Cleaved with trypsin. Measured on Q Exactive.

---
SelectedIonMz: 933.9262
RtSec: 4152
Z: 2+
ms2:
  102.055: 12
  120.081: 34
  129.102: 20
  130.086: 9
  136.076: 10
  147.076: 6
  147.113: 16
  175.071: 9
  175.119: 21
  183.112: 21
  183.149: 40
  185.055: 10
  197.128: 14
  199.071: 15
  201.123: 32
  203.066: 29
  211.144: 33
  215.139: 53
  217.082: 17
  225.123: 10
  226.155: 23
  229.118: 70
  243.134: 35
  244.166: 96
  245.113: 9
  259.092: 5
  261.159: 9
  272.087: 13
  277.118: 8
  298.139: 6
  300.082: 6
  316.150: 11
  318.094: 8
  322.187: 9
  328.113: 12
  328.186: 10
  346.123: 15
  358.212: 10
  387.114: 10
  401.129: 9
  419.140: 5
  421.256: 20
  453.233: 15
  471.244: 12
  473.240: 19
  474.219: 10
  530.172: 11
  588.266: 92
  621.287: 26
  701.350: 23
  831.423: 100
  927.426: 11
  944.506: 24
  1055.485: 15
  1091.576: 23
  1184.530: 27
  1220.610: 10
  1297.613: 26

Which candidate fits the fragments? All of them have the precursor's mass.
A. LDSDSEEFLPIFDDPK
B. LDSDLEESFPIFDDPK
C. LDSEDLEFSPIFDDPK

Candidate A: LDSDSEEFLPIFDDPK. Matches among the b and y ions: 10 for A, 7 for B and 7 for C.

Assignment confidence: 90%
Annotation: immonium E (102.055); immonium F (120.081); y1-H2O (129.102); y1-NH3 (130.086); y1 (147.113); a2 (201.123); y2-H2O (226.155); b2 (229.118); y2 (244.166); b3-H2O (298.139); int(DSD-H2O) (300.082); b3 (316.150); int(DSD) (318.094); int(DDP) (328.113); int(SEE) (346.123); int(FLP) (358.212); int(SDSE) (419.140); int(PIFD) (473.240); y4 (474.219); int(PIFDD) (588.266); y5 (621.287); y7 (831.423); y8 (944.506); y9 (1091.576); y10 (1220.610)